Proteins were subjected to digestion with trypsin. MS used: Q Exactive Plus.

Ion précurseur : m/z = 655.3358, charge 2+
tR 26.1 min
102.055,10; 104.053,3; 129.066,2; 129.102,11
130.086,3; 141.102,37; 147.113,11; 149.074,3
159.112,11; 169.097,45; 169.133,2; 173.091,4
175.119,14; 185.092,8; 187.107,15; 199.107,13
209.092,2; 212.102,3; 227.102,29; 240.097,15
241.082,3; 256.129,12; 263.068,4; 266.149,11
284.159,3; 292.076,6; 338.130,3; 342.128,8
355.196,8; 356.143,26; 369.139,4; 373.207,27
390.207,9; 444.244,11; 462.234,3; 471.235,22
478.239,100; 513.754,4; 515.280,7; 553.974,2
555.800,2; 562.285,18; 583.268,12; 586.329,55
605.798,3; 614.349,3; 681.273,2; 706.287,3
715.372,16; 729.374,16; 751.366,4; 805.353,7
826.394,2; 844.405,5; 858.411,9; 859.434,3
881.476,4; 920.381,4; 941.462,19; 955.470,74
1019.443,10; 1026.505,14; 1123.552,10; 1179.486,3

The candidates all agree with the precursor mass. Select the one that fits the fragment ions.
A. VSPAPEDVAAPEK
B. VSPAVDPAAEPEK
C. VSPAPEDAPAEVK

A, VSPAPEDVAAPEK. The matched b and y ions number 17 for A, 12 for B and 14 for C.

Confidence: 99%
Fragment annotation: 102.055: imm(E), 129.102: y1-18, 130.086: y1-17, 147.113: y1, 159.112: a2, 169.097: b2-18, 185.092: int SP, 187.107: b2, 199.107: int PE-28, 209.092: int PE-18, 227.102: int PE, 256.129: int SPA, 266.149: b3-18, 284.159: b3, 342.128: int PED, 355.196: b4, 373.207: y3, 444.244: y4, 478.239: y9^2, 513.754: y10^2, 515.280: y5, 562.285: y11^2, 583.268: int PEDVAA, 605.798: y12^2, 614.349: y6, 729.374: y7, 858.411: y8, 955.470: y9, 1026.505: y10, 1123.552: y11